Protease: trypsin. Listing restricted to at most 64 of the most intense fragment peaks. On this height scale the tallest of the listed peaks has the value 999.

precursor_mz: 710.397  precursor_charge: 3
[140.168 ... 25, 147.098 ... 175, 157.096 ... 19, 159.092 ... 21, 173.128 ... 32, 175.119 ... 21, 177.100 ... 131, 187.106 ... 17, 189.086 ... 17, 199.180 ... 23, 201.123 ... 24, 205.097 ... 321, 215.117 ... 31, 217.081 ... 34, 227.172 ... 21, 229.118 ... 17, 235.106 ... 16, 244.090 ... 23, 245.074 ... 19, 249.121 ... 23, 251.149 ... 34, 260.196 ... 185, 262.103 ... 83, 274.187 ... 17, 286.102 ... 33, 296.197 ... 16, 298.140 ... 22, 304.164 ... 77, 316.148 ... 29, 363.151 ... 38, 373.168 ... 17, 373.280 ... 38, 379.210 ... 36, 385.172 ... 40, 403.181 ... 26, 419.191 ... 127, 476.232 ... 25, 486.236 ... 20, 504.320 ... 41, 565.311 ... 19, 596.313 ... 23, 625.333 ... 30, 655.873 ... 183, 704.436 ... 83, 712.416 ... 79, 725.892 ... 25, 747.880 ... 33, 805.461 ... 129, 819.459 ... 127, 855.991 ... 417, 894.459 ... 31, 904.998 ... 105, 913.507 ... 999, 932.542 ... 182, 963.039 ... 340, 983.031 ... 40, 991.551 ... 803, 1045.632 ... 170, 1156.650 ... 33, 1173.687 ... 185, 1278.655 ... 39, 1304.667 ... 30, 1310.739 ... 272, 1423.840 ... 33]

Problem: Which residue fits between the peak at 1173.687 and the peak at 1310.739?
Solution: The gap amounts to 137.052; the matching residue is histidine (H) at residue mass 137.059.

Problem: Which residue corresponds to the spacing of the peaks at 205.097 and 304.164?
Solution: Observed 99.067, residue mass 99.068, matched to valine (V).

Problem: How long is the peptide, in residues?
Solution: Residues: 19.

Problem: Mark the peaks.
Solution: 913.507 = y16++; 991.551 = y18++; 855.991 = y15++; 963.039 = y17++; 205.097 = b2; 1310.739 = y11; 1173.687 = y10; 260.196 = y2; 655.873 = y11++; 932.542 = y8; 1045.632 = y9; 177.100 = a2; 805.461 = y14++; 419.191 = b4; 819.459 = y7; 904.998 = y16-NH3++; 704.436 = y6; 712.416 = y12++; 304.164 = b3; 504.320 = y4; 983.031 = b18-H2O++; 373.280 = y3; 379.210 = internal LHQ; 251.149 = internal LH; 217.081 = internal DT; 1156.650 = y10-NH3; 747.880 = b14-H2O++; 1423.840 = y12; 173.128 = internal SI-CO; 316.148 = internal VDT; 403.181 = internal VDTS; 201.123 = internal SI; 298.140 = internal VDT-H2O; 157.096 = internal GV; 187.106 = internal SV; 229.118 = internal LD; 189.086 = internal TS; 373.168 = internal GVDT

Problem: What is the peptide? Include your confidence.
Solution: FGVDTSVLHQLLDSIMIIK
Probability correct: 99%

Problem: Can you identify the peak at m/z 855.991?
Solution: m/z 855.991 = y15++; the last 15 residues (TSVLHQLLDSIMIIK), charge 2+.

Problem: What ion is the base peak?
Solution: The peak at m/z 913.507 is assigned to y16++, which represents the last 16 residues (DTSVLHQLLDSIMIIK), charge 2+.